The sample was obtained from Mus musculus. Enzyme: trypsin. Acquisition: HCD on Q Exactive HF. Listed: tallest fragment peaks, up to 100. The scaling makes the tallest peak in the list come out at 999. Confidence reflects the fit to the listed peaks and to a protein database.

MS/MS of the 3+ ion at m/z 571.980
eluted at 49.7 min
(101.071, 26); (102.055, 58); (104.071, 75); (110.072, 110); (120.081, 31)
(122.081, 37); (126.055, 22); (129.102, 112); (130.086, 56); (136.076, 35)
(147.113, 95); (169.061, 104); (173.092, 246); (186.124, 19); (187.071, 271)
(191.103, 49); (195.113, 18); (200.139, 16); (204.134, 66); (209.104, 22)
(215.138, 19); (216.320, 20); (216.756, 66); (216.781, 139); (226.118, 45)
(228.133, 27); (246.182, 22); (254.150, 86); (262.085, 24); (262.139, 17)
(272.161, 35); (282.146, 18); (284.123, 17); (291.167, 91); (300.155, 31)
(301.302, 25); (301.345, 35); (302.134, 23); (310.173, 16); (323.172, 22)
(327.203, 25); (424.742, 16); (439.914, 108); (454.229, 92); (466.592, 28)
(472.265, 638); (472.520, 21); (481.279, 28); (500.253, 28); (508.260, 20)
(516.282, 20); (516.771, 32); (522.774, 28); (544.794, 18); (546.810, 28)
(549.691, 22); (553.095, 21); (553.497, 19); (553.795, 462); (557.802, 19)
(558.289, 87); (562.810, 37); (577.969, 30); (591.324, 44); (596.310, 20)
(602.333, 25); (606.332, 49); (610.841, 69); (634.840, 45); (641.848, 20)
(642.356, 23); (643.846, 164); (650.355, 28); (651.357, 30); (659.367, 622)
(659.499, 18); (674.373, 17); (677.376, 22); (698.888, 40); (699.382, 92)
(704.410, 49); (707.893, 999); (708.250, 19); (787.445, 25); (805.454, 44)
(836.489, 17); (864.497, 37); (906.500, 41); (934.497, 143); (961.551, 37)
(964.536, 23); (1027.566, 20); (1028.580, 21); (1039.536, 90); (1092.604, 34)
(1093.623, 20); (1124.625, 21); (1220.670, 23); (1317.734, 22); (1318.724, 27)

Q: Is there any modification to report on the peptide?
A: Modifications to report: none.

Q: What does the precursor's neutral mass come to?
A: The value is 1712.918 Da, the product of (m/z − 1.00728) and 3.

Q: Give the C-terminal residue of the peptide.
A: Lysine, symbol K.

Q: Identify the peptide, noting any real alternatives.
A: EGIPPQQQRLIYSGK - near certain

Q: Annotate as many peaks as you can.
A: 101.071: immonium Q, 102.055: a(1), 129.102: y(1)-H2O, 130.086: y(1)-NH3, 136.076: immonium Y, 147.113: y(1), 169.061: b(2)-H2O, 186.124: y(2)-H2O, 187.071: b(2), 195.113: int. PP, 204.134: y(2), 226.118: int. PQ, 272.161: a(3), 282.146: b(3)-H2O, 291.167: y(3), 300.155: b(3), 323.172: int. PPQ, 454.229: y(4), 472.265: y(12)^3, 546.810: y(9)^2, 602.333: y(10)-NH3^2, 610.841: y(10)^2, 650.355: y(11)-H2O^2, 659.367: y(11)^2, 698.888: y(12)-H2O^2, 699.382: y(12)-NH3^2, 707.893: y(12)^2, 1220.670: y(10), 1317.734: y(11)